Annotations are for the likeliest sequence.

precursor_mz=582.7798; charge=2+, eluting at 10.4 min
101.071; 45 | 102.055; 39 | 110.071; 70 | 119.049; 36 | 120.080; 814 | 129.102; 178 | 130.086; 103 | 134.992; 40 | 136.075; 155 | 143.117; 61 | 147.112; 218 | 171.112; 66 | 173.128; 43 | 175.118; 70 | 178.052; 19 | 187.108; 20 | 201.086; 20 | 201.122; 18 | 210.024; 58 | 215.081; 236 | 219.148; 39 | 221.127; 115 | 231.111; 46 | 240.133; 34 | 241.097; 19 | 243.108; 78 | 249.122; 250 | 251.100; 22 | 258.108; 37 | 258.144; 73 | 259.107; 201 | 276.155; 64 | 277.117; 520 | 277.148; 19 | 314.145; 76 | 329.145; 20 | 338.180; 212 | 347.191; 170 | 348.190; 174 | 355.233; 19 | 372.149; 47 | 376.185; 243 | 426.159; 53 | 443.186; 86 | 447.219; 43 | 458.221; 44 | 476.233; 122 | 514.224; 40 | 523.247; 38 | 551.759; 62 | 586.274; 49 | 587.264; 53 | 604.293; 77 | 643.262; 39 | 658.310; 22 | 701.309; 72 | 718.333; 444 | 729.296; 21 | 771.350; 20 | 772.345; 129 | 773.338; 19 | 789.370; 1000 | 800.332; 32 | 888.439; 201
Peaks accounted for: y1 +K at 147.112, y2 +E at 276.155, y3 +A at 347.191, y4 +E at 476.233, y5 +Q at 604.293, y6 +N at 718.333, y7 +A at 789.370, y8 +V at 888.439, b2 +[Formyl]-TF at 277.117, b3 +V at 376.185, b4 +A at 447.219, y1-H2O at 129.102, y1-NH3 at 130.086, y2-H2O at 258.144, y4-H2O at 458.221, y5-NH3 at 587.264, y6-NH3 at 701.309, y7-NH3 at 772.345, b2-H2O at 259.107, a1 at 102.055, a2 at 249.122, a3 at 348.190, internal VA-CO at 143.117, internal VA at 171.112, internal EA at 201.086, internal NQ at 243.108, internal QE at 258.108, internal ANQ at 314.145, internal QEA at 329.145, internal NQE at 372.149, internal ANQE at 443.186, imm(Q) at 101.071, imm(F) at 120.080
Match: [Formyl]-TFVANQEAEK [good, 85%]; else another sequence or form [speculative, 15%]
Theoretical neutral mass: 1163.5459 Da | Precursor mass error: -0.7 ppm | Matched intensity: 77% | Cleavages seen: 8 of 9 | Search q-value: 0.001 | From protein: Calreticulin (crtA, Q23858) | Position in protein: 347-356 | Taxon: Dictyostelium discoideum | Neutral mass: 1163.545 Da | Residues the ladder does not order: T1-F2

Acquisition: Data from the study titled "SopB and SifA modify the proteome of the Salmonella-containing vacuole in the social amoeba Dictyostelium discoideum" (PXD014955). Species listed for the study: Dictyostelium discoideum and Salmonella enterica subsp. enterica serovar Typhimurium str. 14028S. Vacuole-enriched fractions run on NuPAGE 4-12% gel, each lane cut into 10 slices, reduced, alkylated, in-gel trypsin digestion, C18 desalting; nano-LC (EASY-nLC 1000, 15 cm C18, 30 min gradient) on Q Exactive Plus, DDA top-10 HCD. Sample conditions: fraction: gel slice 5. Proteolysis: trypsin. Spectra were acquired by HCD fragmentation.